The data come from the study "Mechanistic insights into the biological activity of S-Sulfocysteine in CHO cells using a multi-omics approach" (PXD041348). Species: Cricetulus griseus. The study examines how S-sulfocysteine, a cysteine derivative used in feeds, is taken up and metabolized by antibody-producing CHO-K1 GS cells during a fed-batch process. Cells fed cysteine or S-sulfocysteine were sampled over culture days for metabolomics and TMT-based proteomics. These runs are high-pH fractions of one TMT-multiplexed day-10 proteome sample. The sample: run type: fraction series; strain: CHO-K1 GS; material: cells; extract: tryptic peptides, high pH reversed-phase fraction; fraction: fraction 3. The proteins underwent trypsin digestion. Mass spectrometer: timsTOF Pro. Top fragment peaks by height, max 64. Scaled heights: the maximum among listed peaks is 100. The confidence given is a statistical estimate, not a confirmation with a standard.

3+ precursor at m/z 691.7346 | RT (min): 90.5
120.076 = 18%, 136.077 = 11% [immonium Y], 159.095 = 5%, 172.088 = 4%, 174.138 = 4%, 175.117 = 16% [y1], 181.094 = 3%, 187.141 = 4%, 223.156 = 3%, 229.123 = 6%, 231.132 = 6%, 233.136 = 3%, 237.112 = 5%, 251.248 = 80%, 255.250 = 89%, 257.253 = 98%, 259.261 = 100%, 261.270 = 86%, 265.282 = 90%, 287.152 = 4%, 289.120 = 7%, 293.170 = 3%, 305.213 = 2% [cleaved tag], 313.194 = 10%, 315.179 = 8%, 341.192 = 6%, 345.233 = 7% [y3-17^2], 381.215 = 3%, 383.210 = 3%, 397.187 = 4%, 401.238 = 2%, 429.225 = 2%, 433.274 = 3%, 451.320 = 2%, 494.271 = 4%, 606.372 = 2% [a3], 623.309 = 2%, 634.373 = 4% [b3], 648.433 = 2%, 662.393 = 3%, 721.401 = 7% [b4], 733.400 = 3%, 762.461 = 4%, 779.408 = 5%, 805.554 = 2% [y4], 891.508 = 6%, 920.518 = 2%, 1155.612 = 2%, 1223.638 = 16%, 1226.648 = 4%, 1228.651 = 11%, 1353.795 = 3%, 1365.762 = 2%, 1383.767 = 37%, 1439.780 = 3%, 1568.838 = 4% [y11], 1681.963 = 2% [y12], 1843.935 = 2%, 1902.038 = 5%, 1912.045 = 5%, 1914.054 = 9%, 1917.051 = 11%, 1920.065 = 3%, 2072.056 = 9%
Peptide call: [TMTpro]-SLESPTYADVVK[TMTpro]R (prob. 70%)